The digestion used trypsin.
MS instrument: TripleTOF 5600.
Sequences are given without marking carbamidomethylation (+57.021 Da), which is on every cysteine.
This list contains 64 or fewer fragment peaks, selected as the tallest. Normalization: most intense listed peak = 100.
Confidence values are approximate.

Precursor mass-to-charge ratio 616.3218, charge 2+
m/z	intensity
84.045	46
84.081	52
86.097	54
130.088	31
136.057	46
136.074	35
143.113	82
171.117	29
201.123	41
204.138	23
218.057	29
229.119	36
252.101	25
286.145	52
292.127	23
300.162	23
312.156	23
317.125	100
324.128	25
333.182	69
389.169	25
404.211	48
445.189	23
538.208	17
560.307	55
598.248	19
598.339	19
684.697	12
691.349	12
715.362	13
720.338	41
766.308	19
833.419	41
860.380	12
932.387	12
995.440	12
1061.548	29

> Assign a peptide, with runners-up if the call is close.
AVDLLCGVAGEK 99%

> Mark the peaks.
84.045 Imm-E-H2O | 84.081 Imm-K-NH3 | 86.097 Imm-L/I | 130.088 y1-NH3 | 171.117 b2 | 286.145 b3 | 333.182 y3 | 404.211 y4 | 560.307 y6 | 720.338 y7 | 833.419 y8 | 1061.548 y10